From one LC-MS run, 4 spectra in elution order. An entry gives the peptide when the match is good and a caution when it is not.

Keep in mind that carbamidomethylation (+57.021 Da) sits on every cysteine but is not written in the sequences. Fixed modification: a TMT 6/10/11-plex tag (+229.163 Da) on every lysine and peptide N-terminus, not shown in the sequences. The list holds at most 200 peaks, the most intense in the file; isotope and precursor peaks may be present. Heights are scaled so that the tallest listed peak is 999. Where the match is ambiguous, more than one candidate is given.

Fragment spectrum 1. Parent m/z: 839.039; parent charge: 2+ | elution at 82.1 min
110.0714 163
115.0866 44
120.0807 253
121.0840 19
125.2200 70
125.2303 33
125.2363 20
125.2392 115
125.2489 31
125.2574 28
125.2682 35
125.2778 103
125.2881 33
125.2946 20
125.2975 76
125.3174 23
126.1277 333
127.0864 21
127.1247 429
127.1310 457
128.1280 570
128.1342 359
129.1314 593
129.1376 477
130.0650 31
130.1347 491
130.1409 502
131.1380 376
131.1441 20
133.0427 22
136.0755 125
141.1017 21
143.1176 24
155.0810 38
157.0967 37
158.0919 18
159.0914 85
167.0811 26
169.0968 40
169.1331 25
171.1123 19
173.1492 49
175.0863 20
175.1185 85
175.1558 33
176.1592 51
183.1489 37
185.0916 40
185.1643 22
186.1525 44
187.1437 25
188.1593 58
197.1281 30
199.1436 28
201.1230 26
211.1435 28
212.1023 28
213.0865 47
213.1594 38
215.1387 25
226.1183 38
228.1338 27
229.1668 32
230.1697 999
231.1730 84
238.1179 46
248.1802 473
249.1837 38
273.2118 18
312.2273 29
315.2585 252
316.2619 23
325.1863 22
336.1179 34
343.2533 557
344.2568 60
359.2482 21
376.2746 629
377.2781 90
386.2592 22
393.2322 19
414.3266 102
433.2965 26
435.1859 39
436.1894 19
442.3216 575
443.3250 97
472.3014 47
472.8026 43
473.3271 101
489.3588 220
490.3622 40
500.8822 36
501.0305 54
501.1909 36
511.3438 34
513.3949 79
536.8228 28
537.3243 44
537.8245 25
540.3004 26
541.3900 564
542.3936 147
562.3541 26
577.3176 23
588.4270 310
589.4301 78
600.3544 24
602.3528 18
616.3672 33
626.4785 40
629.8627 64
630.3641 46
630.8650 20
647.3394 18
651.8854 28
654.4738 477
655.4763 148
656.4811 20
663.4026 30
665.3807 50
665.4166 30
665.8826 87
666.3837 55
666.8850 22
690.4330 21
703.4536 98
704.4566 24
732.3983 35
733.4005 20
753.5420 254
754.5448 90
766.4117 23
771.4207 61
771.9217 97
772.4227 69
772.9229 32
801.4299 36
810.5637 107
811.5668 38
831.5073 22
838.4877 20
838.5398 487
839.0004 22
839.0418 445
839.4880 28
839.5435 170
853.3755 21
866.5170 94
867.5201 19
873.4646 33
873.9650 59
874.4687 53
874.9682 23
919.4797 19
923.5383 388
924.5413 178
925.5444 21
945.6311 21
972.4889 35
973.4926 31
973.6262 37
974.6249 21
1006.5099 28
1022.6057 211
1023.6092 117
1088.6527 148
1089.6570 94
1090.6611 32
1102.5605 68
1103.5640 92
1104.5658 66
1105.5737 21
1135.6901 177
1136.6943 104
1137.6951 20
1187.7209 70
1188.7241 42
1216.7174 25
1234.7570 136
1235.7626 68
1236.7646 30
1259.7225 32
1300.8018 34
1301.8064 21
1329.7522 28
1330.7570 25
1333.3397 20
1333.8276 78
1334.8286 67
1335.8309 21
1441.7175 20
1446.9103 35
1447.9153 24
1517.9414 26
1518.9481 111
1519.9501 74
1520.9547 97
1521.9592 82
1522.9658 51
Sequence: LVVLVGYDVIK via the M+1 peak
Confidence in the match: 99%
Competing matches: none close
Intensity explained: 72%
Cleavages seen: 10 of 10
Fragment annotation: reporter 126.1277; reporter 127.1247; reporter 127.1310; reporter 128.1280; reporter 128.1342; reporter 129.1314; reporter 129.1376; reporter 130.1347; reporter 130.1409; reporter 131.1380; reporter 131.1441; Y immonium 136.0755; int VG 157.0967; int VL-CO 185.1643; int VV 199.1436; int VL 213.1594; whole tag 230.1697; whole tag iso1 231.1730; int VVL 312.2273; a1 315.2585; a1 iso1 316.2619; int GYD 336.1179; b1 343.2533; b1 iso1 344.2568; y1-NH3 359.2482; y1 376.2746; y1 iso1 377.2781; a2 414.3266; int VGYD 435.1859; int VGYD iso1 436.1894; b2 442.3216; b2 iso1 443.3250; y2 489.3588; y2 iso1 490.3622; a3 513.3949; b3 541.3900; b3 iso1 542.3936; y3 588.4270; y3 iso1 589.4301; a4 626.4785; b4 654.4738; b4 iso1 655.4763; b4 iso2 656.4811; y4 703.4536; y4 iso1 704.4566; b5 753.5420; b5 iso1 754.5448; b6 810.5637; b6 iso1 811.5668; prec++ 838.5398; prec++ iso1 839.0418; prec++ iso2 839.5435; y5 866.5170; y5 iso1 867.5201; y6 923.5383; y6 iso1 924.5413; y6 iso2 925.5444; a7 945.6311; b7 973.6262; b7 iso1 974.6249; y7 1022.6057; y7 iso1 1023.6092; b8 1088.6527; b8 iso1 1089.6570; b8 iso2 1090.6611; y8 1135.6901; y8 iso1 1136.6943; y8 iso2 1137.6951; b9 1187.7209; b9 iso1 1188.7241; y9 1234.7570; y9 iso1 1235.7626; y9 iso2 1236.7646; b10 1300.8018; b10 iso1 1301.8064; y10 1333.8276; y10 iso1 1334.8286; y10 iso2 1335.8309

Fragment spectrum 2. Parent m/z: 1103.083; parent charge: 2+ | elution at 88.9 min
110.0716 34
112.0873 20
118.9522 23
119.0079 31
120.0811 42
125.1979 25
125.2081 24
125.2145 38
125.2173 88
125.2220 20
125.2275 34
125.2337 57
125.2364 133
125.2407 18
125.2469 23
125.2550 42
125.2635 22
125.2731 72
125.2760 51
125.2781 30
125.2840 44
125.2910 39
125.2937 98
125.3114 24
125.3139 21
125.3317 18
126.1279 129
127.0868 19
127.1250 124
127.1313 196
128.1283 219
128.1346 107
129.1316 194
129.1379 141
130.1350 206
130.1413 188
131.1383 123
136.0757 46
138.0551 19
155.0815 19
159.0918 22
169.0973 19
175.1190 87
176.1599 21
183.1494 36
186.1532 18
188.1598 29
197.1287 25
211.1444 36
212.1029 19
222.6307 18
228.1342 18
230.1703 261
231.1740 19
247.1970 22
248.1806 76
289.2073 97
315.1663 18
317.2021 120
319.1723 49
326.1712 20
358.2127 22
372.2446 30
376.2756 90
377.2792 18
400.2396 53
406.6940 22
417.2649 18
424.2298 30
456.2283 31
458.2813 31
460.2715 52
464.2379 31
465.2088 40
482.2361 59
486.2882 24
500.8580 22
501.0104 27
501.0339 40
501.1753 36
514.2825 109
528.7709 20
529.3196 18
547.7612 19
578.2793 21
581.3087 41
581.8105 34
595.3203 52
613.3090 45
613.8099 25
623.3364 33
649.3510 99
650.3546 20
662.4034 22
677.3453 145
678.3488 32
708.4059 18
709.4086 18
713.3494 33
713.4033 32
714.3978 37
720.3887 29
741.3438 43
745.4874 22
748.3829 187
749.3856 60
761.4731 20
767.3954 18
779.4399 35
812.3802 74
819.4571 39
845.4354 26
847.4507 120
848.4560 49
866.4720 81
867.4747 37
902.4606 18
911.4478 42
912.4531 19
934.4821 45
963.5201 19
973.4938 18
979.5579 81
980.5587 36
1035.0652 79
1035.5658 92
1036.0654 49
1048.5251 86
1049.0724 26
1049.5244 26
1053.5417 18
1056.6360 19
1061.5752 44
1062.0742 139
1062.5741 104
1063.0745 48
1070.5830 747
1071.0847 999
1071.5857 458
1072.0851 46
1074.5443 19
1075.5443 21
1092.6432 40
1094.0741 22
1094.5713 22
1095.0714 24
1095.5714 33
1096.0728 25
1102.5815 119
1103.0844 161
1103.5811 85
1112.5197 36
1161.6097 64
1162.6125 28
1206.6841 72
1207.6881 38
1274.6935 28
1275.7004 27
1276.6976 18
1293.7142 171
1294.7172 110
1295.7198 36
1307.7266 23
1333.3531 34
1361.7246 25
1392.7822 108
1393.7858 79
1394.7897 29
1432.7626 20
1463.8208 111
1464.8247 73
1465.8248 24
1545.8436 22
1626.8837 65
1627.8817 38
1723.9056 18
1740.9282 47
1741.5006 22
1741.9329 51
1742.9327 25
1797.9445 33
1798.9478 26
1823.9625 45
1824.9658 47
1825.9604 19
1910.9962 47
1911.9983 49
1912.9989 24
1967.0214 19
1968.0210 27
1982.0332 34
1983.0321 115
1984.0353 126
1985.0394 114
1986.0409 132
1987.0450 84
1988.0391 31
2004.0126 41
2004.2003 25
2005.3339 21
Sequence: SM(+15.99)NYAVSNIISAIIYGSR via the M+1 peak
Confidence in the match: 99%
Competing matches: none close
Intensity explained: 65%
Cleavages seen: 16 of 17
Protein match: Cytochrome P450 2K1-like (LOC115556605, A0A8C5ABK8)
Fragment annotation: R-NH3 immonium 112.0873; reporter 126.1279; reporter 127.1250; reporter 127.1313; reporter 128.1283; reporter 128.1346; reporter 129.1316; reporter 129.1379; reporter 130.1350; reporter 130.1413; reporter 131.1383; Y immonium 136.0757; y1 175.1190; whole tag 230.1703; whole tag iso1 231.1740; a1 289.2073; int SNI 315.1663; b1 317.2021; y3 319.1723; b2-CH4SO 400.2396; b2 464.2379; y4-NH3 465.2088; y4 482.2361; b3-CH4SO 514.2825; b3 578.2793; y5 595.3203; b4-CH4SO 677.3453; b4-CH4SO iso1 678.3488; y6 708.4059; y6 iso1 709.4086; a4 713.3494; b4 741.3438; b5-CH4SO 748.3829; b5-CH4SO iso1 749.3856; y7 779.4399; b5 812.3802; b6-CH4SO 847.4507; b6-CH4SO iso1 848.4560; y8 866.4720; y8 iso1 867.4747; b6 911.4478; b6 iso1 912.4531; b7-CH4SO 934.4821; y9 979.5579; y9 iso1 980.5587; b8-CH4SO 1048.5251; b8-CH4SO iso1 1049.5244; prec-CH4SO++ 1070.5830; prec-CH4SO++ iso1 1071.0847; prec-CH4SO++ iso2 1071.5857; prec-CH4SO++ iso3 1072.0851; y10 1092.6432; prec-NH3++ 1094.0741; prec-NH3++ iso1 1094.5713; prec-NH3++ iso2 1095.0714; prec-NH3++ iso3 1095.5714; prec++ 1102.5815; prec++ iso1 1103.0844; prec++ iso2 1103.5811; b8 1112.5197; b9-CH4SO 1161.6097; b9-CH4SO iso1 1162.6125; y11 1206.6841; y11 iso1 1207.6881; b10-CH4SO 1274.6935; b10-CH4SO iso1 1275.7004; b10-CH4SO iso2 1276.6976; y12 1293.7142; y12 iso1 1294.7172; y12 iso2 1295.7198; b11-CH4SO 1361.7246; y13 1392.7822; y13 iso1 1393.7858; y13 iso2 1394.7897; b12-CH4SO 1432.7626; y14 1463.8208; y14 iso1 1464.8247; y14 iso2 1465.8248; b13-CH4SO 1545.8436; y15 1626.8837; y15 iso1 1627.8817; y16-NH3 1723.9056; y16 1740.9282; y16 iso1 1741.9329; y16 iso2 1742.9327; y17-CH4SO 1823.9625; y17-CH4SO iso1 1824.9658; y17-CH4SO iso2 1825.9604

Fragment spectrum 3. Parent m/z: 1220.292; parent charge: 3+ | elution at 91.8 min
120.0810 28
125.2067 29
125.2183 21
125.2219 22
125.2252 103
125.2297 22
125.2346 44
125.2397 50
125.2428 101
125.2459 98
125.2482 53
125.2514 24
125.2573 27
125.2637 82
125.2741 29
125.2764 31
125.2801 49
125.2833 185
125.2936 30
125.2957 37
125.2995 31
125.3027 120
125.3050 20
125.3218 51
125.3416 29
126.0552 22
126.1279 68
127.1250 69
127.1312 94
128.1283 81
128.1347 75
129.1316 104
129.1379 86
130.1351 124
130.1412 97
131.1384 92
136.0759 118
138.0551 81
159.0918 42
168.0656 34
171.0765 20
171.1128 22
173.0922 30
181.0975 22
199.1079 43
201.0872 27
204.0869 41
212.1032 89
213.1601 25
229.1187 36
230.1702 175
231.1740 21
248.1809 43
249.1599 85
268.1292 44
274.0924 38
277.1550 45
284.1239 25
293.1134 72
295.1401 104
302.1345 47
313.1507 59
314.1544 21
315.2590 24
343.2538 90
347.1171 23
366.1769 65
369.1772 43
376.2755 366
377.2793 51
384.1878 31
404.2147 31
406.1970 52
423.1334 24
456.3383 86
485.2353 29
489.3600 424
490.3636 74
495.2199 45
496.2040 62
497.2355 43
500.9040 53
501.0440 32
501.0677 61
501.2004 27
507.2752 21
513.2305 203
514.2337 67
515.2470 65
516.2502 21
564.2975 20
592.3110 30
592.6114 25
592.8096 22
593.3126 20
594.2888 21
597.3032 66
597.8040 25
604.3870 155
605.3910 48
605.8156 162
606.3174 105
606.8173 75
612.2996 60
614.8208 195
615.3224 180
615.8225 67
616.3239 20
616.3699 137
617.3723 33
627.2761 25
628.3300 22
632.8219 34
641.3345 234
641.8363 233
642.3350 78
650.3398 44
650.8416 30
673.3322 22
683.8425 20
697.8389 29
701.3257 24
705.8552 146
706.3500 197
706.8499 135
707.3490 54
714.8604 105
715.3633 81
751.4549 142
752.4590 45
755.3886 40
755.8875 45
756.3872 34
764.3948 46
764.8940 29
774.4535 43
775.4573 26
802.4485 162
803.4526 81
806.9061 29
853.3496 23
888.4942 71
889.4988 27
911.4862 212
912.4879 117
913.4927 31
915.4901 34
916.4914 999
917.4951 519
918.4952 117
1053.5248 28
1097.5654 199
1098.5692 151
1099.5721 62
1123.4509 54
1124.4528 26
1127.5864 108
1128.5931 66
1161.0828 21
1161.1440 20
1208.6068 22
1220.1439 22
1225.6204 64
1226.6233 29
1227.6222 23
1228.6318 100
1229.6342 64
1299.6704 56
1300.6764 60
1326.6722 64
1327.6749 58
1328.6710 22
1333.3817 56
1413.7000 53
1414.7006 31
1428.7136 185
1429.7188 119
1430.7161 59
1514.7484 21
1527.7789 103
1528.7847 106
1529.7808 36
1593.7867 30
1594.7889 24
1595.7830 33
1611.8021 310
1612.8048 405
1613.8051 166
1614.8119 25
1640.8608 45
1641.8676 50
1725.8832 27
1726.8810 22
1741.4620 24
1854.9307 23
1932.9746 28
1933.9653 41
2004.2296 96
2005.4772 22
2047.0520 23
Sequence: ILCWNPNTAEVLYELPTSTQWCFDIK via the M+2 peak
Confidence in the match: 99%
Competing matches: none close
Intensity explained: 64%
Cleavages seen: 23 of 25
Protein match: Protein transport protein Sec31A (SEC31A, A0A8C5CBM0)
Fragment annotation: F immonium 120.0810; reporter 126.1279; reporter 127.1250; reporter 127.1312; reporter 128.1283; reporter 128.1347; reporter 129.1316; reporter 129.1379; reporter 130.1351; reporter 130.1412; reporter 131.1384; Y immonium 136.0759; W immonium 159.0918; int PT-CO 171.1128; int TA 173.0922; int PT-H2O 181.0975; int PT 199.1079; int AE 201.0872; int NP 212.1032; int VL 213.1601; int EV 229.1187; whole tag 230.1702; whole tag iso1 231.1740; int LY-CO 249.1599; int LY 277.1550; int TAE-H2O 284.1239; int YE 293.1134; int PNT-H2O 295.1401; int TAE 302.1345; int PNT 313.1507; int PNT iso1 314.1544; a1 315.2590; b1 343.2538; int CW 347.1171; y1 376.2755; y1 iso1 377.2793; int PNTA 384.1878; int LYE 406.1970; int CFD 423.1334; b2 456.3383; y2 489.3600; y2 iso1 490.3636; int PNTAE 513.2305; int PNTAE iso1 514.2337; int PTSTQ 515.2470; int PTSTQ iso1 516.2502; y3 604.3870; y3 iso1 605.3910; int PNTAEV 612.2996; b3 616.3699; b3 iso1 617.3723; int PTSTQW 701.3257; y4 751.4549; y4 iso1 752.4590; a4 774.4535; a4 iso1 775.4573; b4 802.4485; b4 iso1 803.4526; a5 888.4942; a5 iso1 889.4988; y5 911.4862; y5 iso1 912.4879; y5 iso2 913.4927; b5 916.4914; b5 iso1 917.4951; b5 iso2 918.4952; y6 1097.5654; y6 iso1 1098.5692; y6 iso2 1099.5721; b7 1127.5864; b7 iso1 1128.5931; y7-NH3 1208.6068; y7 1225.6204; y7 iso1 1226.6233; y7 iso2 1227.6222; b8 1228.6318; b8 iso1 1229.6342; b9 1299.6704; b9 iso1 1300.6764; y8 1326.6722; y8 iso1 1327.6749; y8 iso2 1328.6710; y9 1413.7000; y9 iso1 1414.7006; b10 1428.7136; b10 iso1 1429.7188; b10 iso2 1430.7161; y10 1514.7484; b11 1527.7789; b11 iso1 1528.7847; b11 iso2 1529.7808; y11-H2O 1593.7867; y11-H2O iso1 1594.7889; y11-H2O iso2 1595.7830; y11 1611.8021; y11 iso1 1612.8048; y11 iso2 1613.8051; y11 iso3 1614.8119; b12 1640.8608; b12 iso1 1641.8676; b14 1932.9746; b14 iso1 1933.9653

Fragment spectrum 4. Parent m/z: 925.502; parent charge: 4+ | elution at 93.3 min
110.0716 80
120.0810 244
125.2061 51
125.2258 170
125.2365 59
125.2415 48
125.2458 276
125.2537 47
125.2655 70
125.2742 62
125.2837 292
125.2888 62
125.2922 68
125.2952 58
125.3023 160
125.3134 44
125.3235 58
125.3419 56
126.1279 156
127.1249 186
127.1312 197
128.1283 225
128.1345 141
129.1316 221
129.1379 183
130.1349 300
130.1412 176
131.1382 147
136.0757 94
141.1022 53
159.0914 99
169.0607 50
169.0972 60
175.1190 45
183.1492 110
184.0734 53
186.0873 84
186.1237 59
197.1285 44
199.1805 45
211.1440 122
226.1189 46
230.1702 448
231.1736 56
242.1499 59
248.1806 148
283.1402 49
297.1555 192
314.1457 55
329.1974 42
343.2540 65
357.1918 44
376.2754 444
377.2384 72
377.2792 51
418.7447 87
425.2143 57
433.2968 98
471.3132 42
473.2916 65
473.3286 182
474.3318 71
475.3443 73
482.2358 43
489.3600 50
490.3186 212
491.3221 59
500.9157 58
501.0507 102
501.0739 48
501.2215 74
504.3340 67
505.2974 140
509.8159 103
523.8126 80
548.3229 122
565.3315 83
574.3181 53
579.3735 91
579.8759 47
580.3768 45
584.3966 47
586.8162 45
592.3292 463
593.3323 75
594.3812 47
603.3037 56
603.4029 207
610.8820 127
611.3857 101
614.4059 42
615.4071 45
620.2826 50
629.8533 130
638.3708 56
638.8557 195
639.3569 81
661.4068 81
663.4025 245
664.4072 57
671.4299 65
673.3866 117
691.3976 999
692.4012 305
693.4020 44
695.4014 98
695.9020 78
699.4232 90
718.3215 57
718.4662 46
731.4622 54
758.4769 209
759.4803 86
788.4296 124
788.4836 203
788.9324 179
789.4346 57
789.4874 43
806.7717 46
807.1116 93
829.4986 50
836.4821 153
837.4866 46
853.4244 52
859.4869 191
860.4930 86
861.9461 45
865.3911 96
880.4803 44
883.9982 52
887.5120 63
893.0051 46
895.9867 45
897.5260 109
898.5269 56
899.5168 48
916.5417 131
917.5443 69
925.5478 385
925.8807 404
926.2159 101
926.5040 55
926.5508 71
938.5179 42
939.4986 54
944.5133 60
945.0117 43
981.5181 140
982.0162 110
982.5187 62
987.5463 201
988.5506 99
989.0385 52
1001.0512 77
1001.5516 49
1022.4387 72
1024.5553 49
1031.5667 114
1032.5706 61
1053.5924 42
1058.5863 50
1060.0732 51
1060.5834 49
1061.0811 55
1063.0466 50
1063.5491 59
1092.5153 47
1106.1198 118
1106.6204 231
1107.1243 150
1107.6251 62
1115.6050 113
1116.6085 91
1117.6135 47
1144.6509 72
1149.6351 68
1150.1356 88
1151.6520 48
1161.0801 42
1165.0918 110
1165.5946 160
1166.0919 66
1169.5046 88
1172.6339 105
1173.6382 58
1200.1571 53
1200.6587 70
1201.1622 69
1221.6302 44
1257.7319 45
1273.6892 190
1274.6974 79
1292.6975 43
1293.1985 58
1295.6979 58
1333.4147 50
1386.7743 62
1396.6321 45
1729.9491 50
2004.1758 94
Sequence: unknown

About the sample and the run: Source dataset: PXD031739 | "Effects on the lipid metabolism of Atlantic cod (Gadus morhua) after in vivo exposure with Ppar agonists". Organism(s): Gadus morhua. Juvenile male Atlantic cod were injected with the Ppar agonists WY-14,643 or GW501516 at low and high dose, or with solvent control. Liver proteomics with TMT 10-plex labelling was used to study effects on lipid metabolism. The proteins had been digested by trypsin. Fragmentation by HCD; spectra measured on Q Exactive.